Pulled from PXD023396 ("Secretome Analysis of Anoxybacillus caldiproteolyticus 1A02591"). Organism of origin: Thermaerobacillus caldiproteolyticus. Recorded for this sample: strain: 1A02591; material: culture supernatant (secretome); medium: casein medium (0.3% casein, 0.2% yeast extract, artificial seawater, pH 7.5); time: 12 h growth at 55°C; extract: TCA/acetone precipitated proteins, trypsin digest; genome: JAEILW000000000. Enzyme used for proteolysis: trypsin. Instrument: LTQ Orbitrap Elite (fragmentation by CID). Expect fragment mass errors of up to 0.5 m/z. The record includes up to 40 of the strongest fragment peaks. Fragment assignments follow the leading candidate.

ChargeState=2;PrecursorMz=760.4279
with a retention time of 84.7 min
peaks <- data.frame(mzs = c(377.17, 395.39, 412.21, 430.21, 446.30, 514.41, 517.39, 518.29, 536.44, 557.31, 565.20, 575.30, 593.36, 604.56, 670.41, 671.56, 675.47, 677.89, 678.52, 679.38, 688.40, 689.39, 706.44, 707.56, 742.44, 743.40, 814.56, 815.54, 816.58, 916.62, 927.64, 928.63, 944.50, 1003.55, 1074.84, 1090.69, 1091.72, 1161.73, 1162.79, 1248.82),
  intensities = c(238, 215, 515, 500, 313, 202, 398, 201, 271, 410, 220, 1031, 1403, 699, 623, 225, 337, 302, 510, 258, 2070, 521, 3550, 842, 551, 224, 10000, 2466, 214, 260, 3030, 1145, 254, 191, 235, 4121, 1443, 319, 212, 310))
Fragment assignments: 446.30 [y4], 517.39 [y5], 814.56 [y8], 927.64 [y9], 1090.69 [y10], 1161.73 [y11], 1248.82 [y12], 675.47 [y13++], 430.21 [b5], 593.36 [b6], 706.44 [b7], 916.62 [b9], 1003.55 [b10], 412.21 [b5-H2O], 575.30 [b6-H2O], 688.40 [b7-H2O], 678.52 [a7], 689.39 [b7-H2O M+1], 707.56 [b7 M+1], 815.54 [y8 M+1], 928.63 [y9 M+1], 1091.72 [y10 M+1], 1162.79 [y11 M+1]
Potential peptides:
1. GITSAYLPLSATAVR, very high
Mods: none | Calculated mass: 1518.8406 Da | Cleavages seen: 9 of 14 | Source protein: Adenosylmethionine-8-amino-7-oxononanoate aminotransferase (HNR31_002877, A0A7V9Z8P2) | Protein positions: 282-296 | Residues whose order the peaks leave open: G1-I2, P8-L9, T12-R15